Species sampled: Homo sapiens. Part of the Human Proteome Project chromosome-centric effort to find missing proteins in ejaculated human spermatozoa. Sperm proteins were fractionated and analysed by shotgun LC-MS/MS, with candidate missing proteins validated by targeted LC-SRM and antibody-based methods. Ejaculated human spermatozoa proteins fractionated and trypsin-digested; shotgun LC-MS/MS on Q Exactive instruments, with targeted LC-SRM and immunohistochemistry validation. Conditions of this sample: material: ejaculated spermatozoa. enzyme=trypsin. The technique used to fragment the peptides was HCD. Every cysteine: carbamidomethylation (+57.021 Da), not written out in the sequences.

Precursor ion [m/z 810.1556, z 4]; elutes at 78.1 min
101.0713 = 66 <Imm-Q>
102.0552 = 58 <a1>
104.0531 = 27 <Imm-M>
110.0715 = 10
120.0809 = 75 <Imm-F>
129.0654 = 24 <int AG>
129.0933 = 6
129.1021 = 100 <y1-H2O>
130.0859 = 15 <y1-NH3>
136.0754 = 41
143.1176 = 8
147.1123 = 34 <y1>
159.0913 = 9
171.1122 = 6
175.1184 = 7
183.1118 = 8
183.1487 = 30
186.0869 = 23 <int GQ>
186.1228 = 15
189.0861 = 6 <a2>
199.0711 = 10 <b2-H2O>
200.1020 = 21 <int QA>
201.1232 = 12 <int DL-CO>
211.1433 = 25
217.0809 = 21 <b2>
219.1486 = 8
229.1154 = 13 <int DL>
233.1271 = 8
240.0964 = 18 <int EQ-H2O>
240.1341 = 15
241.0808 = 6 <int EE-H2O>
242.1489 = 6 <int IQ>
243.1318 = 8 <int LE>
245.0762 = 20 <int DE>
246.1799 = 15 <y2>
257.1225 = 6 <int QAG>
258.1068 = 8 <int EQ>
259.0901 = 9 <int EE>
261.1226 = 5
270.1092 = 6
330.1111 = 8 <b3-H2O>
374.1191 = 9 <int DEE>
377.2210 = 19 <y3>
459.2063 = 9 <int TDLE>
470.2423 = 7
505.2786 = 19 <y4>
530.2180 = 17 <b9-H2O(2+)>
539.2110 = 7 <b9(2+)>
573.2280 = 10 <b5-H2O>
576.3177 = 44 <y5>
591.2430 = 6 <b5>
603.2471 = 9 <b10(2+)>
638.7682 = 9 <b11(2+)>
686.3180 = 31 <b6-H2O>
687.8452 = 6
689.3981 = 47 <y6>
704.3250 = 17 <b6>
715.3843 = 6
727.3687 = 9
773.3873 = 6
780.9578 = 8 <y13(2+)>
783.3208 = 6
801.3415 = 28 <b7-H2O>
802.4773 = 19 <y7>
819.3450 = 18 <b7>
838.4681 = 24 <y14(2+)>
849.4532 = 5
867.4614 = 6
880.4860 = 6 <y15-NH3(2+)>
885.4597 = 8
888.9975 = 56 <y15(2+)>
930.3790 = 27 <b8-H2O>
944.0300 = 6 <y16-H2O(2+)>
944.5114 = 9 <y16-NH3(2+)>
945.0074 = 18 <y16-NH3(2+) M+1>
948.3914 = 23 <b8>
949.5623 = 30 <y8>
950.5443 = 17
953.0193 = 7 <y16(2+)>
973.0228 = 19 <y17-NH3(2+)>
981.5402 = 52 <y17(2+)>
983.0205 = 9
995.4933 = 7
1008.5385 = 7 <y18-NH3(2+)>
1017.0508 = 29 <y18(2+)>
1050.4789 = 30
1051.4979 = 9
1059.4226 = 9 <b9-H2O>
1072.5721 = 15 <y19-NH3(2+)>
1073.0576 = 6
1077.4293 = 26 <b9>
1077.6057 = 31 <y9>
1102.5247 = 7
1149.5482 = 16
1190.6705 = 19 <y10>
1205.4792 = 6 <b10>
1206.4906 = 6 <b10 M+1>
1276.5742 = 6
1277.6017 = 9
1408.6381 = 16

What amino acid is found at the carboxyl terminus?
That is lysine (K).

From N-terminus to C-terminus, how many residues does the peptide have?
Residue count: 28.

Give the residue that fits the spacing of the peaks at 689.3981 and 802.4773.
The observed gap, 113.0792, agrees with the residue mass of leucine or isoleucine (L/I), 113.0841.

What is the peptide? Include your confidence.
ESMKDLDEEQAGQTDLEKIQFLLAQMVK
How sure: 0.99

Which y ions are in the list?
y1, y2, y3, y4, y5, y6, y7, y8, y9, y10, y13, y14, y15, y16, y17 and y18.

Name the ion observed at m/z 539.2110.
m/z: 539.2110 | Ion: b9(2+) | Description: the first 9 residues (ESMKDLDEE), charge 2+